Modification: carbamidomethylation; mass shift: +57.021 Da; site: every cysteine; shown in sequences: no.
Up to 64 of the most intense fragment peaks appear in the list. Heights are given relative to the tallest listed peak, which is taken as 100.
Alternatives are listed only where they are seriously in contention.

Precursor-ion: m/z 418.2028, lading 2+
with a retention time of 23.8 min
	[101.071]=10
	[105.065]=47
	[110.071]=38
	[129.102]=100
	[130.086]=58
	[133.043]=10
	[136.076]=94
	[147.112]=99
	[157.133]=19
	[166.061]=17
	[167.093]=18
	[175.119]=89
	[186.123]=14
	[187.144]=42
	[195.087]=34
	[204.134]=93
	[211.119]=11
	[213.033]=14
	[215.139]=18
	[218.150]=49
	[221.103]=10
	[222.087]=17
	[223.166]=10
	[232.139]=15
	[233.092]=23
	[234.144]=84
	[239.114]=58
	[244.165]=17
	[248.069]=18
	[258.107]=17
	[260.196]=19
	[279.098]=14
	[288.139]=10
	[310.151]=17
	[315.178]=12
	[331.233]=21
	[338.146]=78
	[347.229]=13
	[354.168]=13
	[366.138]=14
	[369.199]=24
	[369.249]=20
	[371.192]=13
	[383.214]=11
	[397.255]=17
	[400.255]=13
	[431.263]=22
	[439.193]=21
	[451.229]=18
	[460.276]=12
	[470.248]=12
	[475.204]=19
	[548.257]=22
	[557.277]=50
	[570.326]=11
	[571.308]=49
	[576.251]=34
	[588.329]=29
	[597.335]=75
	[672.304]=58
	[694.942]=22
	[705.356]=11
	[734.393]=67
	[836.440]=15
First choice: SCQEIAK [99%]
PTMs: only the fixed ones | Error: +0.6 ppm | Explained intensity: 23% | Bonds covered: 5 of 6 | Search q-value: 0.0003 | Protein match: Isocitrate dehydrogenase [NAD] subunit, mitochondrial (g.29266, A0A1B6FXP9) | Residues: 229-235 | Observed mass: 834.391 Da | Stretches of unproven order: S1-C2
Fragment ions:
101.071: Imm-Q
129.102: y1-H2O
130.086: y1-NH3
133.043: Imm-C(cam)
147.112: y1
218.150: y2
248.069: b2
331.233: y3
460.276: y4
570.326: y5-H2O
571.308: y5-NH3
588.329: y5
Probably co-isolated: THAEHIK (2+, m/z 418.22): b2 239.114, y2 260.196, b3 310.151, y3 397.255, b4 439.193, b5 576.251, y5 597.335, y6 734.393

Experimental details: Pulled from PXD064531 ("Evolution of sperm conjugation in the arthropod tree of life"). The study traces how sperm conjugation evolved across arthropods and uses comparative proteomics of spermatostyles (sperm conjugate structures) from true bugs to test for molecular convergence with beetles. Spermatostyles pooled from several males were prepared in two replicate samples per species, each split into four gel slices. Conditions of this sample: organism: Cuerna striata; material: spermatostyles (pooled from several males); extract: SDS-PAGE gel slice, in-gel tryptic digest; fraction: gel slice 3. Enzyme used for proteolysis: trypsin. The peptides were measured on Orbitrap Fusion Lumos.